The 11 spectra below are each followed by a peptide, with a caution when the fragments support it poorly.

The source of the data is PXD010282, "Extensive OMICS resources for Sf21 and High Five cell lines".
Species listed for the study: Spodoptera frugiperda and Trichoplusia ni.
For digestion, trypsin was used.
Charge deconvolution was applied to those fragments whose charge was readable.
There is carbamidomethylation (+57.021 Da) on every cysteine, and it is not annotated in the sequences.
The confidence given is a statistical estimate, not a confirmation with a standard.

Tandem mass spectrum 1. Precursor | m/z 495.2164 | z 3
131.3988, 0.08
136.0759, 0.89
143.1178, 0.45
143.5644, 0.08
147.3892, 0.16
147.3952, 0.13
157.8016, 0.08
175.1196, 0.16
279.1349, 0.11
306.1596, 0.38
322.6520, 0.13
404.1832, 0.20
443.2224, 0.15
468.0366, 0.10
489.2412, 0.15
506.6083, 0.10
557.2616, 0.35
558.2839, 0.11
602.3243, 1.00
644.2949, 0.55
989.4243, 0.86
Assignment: unassigned

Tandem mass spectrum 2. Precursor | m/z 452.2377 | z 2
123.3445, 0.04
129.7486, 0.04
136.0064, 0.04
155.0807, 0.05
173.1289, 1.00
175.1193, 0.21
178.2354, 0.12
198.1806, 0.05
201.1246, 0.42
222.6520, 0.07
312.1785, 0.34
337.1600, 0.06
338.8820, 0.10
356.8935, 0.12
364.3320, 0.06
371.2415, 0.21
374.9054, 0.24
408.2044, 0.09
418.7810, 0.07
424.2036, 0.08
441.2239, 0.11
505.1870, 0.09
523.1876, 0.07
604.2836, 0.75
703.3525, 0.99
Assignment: SLVYEHR
Posterior probability: 90%
Other candidates: none
Annotated peaks:
| m/z | ion |
|---|---|
| 175.1193 | y(1) |
| 312.1785 | y(2) |
| 441.2239 | y(3) |
| 604.2836 | y(4) |
| 703.3525 | y(5) |
| 201.1246 | b(2) |
| 173.1289 | a(2) |

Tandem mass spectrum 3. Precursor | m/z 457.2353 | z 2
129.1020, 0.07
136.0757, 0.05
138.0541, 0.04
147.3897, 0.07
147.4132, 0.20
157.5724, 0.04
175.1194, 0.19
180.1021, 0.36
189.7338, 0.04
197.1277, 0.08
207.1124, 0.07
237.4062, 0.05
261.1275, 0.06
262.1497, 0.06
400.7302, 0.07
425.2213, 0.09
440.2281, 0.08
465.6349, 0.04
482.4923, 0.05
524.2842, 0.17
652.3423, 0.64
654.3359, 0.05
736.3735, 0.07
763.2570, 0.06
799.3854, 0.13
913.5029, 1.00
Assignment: no confident match

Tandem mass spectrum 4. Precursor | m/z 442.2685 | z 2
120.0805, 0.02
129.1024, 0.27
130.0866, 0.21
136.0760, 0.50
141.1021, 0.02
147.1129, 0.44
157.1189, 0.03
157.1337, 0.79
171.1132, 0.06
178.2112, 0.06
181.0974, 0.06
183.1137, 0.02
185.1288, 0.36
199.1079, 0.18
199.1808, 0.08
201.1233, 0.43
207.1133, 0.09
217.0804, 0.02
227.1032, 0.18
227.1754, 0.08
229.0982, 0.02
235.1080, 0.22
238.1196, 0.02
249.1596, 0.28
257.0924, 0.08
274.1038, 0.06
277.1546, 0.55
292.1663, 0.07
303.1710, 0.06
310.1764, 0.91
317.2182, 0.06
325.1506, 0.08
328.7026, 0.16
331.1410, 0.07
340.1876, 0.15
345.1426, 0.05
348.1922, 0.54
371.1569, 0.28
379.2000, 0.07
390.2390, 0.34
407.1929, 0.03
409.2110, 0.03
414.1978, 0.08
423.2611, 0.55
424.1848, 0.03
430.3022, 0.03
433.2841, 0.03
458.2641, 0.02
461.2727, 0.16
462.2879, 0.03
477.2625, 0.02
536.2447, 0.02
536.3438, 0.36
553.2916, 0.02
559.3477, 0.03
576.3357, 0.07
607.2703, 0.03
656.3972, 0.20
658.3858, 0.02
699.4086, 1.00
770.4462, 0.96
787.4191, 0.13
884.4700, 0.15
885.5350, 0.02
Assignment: LAYLLYK
Posterior probability: 95%
Other candidates: none
Annotated peaks:
| m/z | ion |
|---|---|
| 147.1129 | y(1) |
| 310.1764 | y(2) |
| 423.2611 | y(3) |
| 536.3438 | y(4) |
| 699.4086 | y(5) |
| 770.4462 | y(6) |
| 185.1288 | b(2) |
| 348.1922 | b(3) |
| 461.2727 | b(4) |
| 129.1024 | y(1)-18 |
| 130.0866 | y(1)-17 |
| 292.1663 | y(2)-18 |
| 157.1337 | a(2) |
| 433.2841 | a(4) |
| 199.1808 | int(LL-28) |
| 207.1133 | int(AY-28) |
| 227.1754 | int(LL) |
| 235.1080 | int(AY) |
| 249.1596 | int(YL-28) |
| 277.1546 | int(YL) |
| 390.2390 | int(YLL) |
| 136.0760 | Y immonium |

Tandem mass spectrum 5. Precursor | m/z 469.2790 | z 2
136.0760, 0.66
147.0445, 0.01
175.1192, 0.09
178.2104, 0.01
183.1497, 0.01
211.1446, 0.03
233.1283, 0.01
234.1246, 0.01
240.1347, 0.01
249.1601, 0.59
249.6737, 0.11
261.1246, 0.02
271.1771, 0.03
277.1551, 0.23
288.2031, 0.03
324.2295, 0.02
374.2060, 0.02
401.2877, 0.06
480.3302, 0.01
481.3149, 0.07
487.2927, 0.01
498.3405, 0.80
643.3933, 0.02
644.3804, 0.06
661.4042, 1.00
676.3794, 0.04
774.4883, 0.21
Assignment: YLYPLLR
Posterior probability: 98%
Other candidates: none
Annotated peaks:
| m/z | ion |
|---|---|
| 175.1192 | y(1) |
| 288.2031 | y(2) |
| 401.2877 | y(3) |
| 498.3405 | y(4) |
| 249.6737 | y(4)^2 |
| 661.4042 | y(5) |
| 774.4883 | y(6) |
| 277.1551 | b(2) |
| 271.1771 | y(2)-17 |
| 480.3302 | y(4)-18 |
| 481.3149 | y(4)-17 |
| 644.3804 | y(5)-17 |
| 249.1601 | a(2) |
| 183.1497 | int(PL-28) |
| 211.1446 | int(PL) |
| 233.1283 | int(YP-28) |
| 261.1246 | int(YP) |
| 324.2295 | int(PLL) |
| 374.2060 | int(LYP) |
| 487.2927 | int(LYPL) |
| 136.0760 | Y immonium |

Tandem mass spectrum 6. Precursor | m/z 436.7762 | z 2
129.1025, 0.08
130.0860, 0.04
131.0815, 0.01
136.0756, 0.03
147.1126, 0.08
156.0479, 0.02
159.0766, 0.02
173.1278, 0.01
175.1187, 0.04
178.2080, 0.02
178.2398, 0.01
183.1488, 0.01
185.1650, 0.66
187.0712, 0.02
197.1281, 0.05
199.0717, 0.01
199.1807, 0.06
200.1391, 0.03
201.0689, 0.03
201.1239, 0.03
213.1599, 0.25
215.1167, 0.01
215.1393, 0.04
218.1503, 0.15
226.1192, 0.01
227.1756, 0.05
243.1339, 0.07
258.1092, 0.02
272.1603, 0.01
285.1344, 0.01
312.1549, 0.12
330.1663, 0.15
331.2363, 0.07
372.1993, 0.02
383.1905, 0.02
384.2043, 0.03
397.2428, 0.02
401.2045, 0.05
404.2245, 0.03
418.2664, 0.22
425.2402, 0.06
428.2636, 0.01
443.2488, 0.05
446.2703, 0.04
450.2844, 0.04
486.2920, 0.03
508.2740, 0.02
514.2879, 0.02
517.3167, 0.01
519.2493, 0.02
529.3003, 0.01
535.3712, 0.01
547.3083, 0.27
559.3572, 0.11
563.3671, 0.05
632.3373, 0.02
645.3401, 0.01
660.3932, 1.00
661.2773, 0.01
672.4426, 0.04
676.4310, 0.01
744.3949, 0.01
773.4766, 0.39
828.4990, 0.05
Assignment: VLLESLAK
Posterior probability: 99%
Other candidates: none
Annotated peaks:
| m/z | ion |
|---|---|
| 147.1126 | y(1) |
| 218.1503 | y(2) |
| 331.2363 | y(3) |
| 418.2664 | y(4) |
| 547.3083 | y(5) |
| 660.3932 | y(6) |
| 773.4766 | y(7) |
| 213.1599 | b(2) |
| 129.1025 | y(1)-18 |
| 130.0860 | y(1)-17 |
| 200.1391 | y(2)-18 |
| 201.1239 | y(2)-17 |
| 529.3003 | y(5)-18 |
| 185.1650 | a(2) |
| 428.2636 | precursor-17^2 |
| 199.1807 | int(LL-28) |
| 215.1393 | int(LE-28) |
| 227.1756 | int(LL) |
| 243.1339 | int(LE) |
| 272.1603 | int(SLA) |
| 312.1549 | int(LES-18) |
| 330.1663 | int(LES) |
| 401.2045 | int(ESLA) |
| 443.2488 | int(LLES) |

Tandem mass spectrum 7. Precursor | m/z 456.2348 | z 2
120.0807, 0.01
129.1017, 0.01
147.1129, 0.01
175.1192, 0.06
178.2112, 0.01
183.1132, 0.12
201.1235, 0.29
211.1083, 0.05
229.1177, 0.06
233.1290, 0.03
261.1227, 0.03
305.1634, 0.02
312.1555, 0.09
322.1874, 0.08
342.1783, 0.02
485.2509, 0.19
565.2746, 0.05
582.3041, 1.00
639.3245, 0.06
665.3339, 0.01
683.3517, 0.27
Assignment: EVTPYFR
Posterior probability: 95%
Other candidates: none
Annotated peaks:
| m/z | ion |
|---|---|
| 175.1192 | y(1) |
| 322.1874 | y(2) |
| 485.2509 | y(3) |
| 582.3041 | y(4) |
| 683.3517 | y(5) |
| 342.1783 | y(5)^2 |
| 229.1177 | b(2) |
| 305.1634 | y(2)-17 |
| 565.2746 | y(4)-17 |
| 211.1083 | b(2)-18 |
| 312.1555 | b(3)-18 |
| 201.1235 | a(2) |
| 233.1290 | int(PY-28) |
| 261.1227 | int(PY) |
| 120.0807 | F immonium |

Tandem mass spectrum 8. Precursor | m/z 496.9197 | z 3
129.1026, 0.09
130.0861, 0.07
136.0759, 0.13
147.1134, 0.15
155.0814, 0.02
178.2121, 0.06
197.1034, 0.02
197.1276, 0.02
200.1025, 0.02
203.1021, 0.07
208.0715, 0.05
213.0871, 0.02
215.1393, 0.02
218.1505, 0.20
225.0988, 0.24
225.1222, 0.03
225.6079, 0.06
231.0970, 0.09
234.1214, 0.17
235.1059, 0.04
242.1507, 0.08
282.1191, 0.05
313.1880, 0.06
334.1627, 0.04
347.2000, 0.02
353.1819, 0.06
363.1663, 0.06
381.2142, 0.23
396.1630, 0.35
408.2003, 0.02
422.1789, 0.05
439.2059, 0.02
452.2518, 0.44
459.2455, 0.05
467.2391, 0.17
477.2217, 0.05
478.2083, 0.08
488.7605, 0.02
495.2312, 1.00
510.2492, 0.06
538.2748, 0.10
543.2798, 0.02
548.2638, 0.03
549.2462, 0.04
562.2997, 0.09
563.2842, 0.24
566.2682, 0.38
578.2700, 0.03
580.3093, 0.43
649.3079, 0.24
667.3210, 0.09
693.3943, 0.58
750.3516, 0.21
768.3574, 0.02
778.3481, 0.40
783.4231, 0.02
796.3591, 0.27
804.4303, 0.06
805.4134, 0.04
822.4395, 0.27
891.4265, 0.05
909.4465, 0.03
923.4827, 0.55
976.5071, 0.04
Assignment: unknown

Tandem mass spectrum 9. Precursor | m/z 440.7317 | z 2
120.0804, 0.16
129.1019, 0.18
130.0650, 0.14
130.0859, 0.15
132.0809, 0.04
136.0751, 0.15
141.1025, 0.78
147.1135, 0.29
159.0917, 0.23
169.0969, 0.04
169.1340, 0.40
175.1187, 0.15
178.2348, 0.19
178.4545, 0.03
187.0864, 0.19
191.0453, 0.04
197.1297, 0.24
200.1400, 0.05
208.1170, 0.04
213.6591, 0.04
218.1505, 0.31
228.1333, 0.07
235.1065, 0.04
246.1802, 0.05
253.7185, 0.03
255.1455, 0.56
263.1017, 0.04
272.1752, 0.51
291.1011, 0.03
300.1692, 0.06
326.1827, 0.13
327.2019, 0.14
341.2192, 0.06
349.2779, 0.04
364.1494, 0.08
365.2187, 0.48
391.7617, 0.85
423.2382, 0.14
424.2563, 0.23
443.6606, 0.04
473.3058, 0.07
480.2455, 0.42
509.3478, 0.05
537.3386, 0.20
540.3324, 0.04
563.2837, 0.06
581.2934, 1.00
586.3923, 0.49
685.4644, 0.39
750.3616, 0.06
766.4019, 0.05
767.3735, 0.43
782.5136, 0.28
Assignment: LWTDFAK
Posterior probability: 98%
Other candidates: none
Annotated peaks:
| m/z | ion |
|---|---|
| 147.1135 | y(1) |
| 218.1505 | y(2) |
| 365.2187 | y(3) |
| 480.2455 | y(4) |
| 581.2934 | y(5) |
| 767.3735 | y(6) |
| 300.1692 | b(2) |
| 129.1019 | y(1)-18 |
| 130.0859 | y(1)-17 |
| 200.1400 | y(2)-18 |
| 563.2837 | y(5)-18 |
| 272.1752 | a(2) |
| 364.1494 | int(TDF) |
| 120.0804 | F immonium |
| 159.0917 | W immonium |

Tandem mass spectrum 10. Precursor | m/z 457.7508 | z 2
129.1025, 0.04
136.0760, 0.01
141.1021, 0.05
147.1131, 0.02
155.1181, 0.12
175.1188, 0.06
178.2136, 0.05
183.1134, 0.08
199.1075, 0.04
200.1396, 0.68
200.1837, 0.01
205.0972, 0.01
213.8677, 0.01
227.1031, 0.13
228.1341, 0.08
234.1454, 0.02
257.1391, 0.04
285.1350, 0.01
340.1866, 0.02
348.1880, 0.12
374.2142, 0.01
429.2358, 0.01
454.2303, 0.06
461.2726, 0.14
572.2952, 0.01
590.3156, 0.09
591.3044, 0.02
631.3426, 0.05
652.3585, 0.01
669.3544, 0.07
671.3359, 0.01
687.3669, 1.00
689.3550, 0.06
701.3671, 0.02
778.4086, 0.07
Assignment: NIPEINSK
Posterior probability: 98%
Other candidates: none
Annotated peaks:
| m/z | ion |
|---|---|
| 147.1131 | y(1) |
| 234.1454 | y(2) |
| 348.1880 | y(3) |
| 461.2726 | y(4) |
| 590.3156 | y(5) |
| 687.3669 | y(6) |
| 228.1341 | b(2) |
| 454.2303 | b(4) |
| 129.1025 | y(1)-18 |
| 669.3544 | y(6)-18 |
| 200.1396 | a(2) |
| 199.1075 | int(PE-28) |
| 227.1031 | int(PE) |
| 340.1866 | int(IPE) |

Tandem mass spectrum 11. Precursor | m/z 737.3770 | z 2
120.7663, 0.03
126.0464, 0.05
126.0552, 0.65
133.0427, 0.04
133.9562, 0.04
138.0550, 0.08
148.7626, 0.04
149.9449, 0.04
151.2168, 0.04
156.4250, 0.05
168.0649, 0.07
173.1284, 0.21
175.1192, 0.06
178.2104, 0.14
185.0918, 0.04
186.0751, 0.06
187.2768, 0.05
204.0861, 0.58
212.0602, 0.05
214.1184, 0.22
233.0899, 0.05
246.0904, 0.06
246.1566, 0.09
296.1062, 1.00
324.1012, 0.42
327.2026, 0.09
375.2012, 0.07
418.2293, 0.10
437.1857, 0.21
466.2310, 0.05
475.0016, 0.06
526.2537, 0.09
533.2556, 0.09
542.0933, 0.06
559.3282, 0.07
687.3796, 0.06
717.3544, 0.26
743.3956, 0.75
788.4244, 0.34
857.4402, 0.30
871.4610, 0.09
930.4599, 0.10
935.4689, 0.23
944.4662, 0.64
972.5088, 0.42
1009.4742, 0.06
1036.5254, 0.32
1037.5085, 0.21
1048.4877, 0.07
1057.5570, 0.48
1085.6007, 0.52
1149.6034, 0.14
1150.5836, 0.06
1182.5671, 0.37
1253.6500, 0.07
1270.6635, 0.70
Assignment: not identified